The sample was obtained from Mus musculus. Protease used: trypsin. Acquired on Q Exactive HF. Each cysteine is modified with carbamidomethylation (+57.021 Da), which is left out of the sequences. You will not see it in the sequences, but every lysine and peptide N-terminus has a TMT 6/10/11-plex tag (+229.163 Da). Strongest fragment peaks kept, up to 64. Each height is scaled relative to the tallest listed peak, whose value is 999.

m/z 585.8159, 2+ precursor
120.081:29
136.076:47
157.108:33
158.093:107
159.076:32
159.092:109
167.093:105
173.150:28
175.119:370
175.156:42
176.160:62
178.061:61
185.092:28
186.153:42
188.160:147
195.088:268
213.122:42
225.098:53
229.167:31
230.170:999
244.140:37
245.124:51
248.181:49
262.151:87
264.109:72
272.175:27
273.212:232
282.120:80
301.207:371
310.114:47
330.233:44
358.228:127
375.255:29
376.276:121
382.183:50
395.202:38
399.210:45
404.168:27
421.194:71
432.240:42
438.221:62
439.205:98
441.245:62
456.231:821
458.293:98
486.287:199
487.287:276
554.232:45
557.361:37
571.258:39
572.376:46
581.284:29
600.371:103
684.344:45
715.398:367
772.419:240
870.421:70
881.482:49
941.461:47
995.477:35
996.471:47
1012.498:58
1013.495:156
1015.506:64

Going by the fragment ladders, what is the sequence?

With a charge of 2+, the precursor at m/z 585.8159 amounts to 1169.617 Da as a neutral molecule.

Series: y; read from: C-terminus; start: water plus a proton (19.018):
y1 175.119: +156.101 = R
y2 262.151: +87.032 = S
y3 399.210: +137.059 = H
y4 456.231: +57.021 = G
y5 571.258: +115.027 = D
y6 684.344: +113.086 = L/I
y7 870.421: +186.077 = W
Whole peptide (MH+) minus the last y ion: 300.20 = A with the terminal +229.16

b series, N-terminal residue first, counted from a proton (1.007):
b1 301.207: +300.200 = A with the terminal +229.16
b2 487.287: +186.080 = W
b3 600.371: +113.084 = L/I
b4 715.398: +115.027 = D
b5 772.419: +57.021 = G
Between the last b ion and the whole peptide (MH+ - H2O): 380.19 = a gap of unknown composition

AWLDGHSR is the matched peptide, and its calculated mass is 1169.614 Da. Caveat: nothing in these steps tells L from I.

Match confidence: 99%
Ion assignments:
* 157.11 = y1-H2O
* 158.09 = y1-NH3
* 159.09 = immonium W
* 167.09 = int. GH-CO
* 175.12 = y1
* 195.09 = int. GH
* 225.10 = int. HS
* 230.17 = whole tag
* 244.14 = y2-H2O
* 245.12 = y2-NH3
* 262.15 = y2
* 264.11 = int. GHS-H2O
* 273.21 = a1
* 282.12 = int. GHS
* 301.21 = b1
* 310.11 = int. DGH
* 382.18 = y3-NH3
* 399.21 = y3
* 438.22 = y4-H2O
* 439.21 = y4-NH3
* 456.23 = y4
* 487.29 = b2
* 554.23 = y5-NH3
* 571.26 = y5
* 572.38 = a3
* 600.37 = b3
* 684.34 = y6
* 715.40 = b4
* 772.42 = b5
* 870.42 = y7